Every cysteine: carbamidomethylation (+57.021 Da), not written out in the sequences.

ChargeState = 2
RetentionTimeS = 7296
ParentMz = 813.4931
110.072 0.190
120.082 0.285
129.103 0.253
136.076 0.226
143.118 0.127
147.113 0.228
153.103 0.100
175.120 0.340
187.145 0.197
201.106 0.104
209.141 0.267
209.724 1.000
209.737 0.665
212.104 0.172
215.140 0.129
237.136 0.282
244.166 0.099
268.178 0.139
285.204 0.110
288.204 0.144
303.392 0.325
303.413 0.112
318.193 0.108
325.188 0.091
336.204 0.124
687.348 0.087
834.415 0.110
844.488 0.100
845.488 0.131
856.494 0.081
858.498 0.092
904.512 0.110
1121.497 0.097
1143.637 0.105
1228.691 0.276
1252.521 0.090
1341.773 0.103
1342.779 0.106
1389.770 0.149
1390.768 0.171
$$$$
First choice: KRIPNIPFQMLLR
Match confidence: good
Could also be: n/a
Mods: none
Chemical formula: C75H128N22O16S
Theoretical neutral mass: 1624.9599 Da
Backbone bonds with an ion: 5 of 12
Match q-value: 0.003
Observed mass: 1624.972 Da
Order taken from the database: K1-R2, P4-I6, P7-L11
Assignments: 175.120 (y1) | 120.082 (immonium F) | 1228.691 (y10) | 288.204 (y2) | 268.178 (b2-17) | 904.512 (y7) | 285.204 (b2) | 1342.779 (y11 M+1) | 1341.773 (y11)
Probable co-eluting peptide: HVVFGEVVEGLDVVK/2 at m/z 813.46, with 147.113 (y1) | 237.136 (b2) | 336.204 (b3) | 858.498 (y8) | 1143.637 (y11) | 1389.770 (y13)

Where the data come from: Taxonomy: Drosophila melanogaster. The peptides come from proteins digested with trypsin. Fragmentation used: HCD.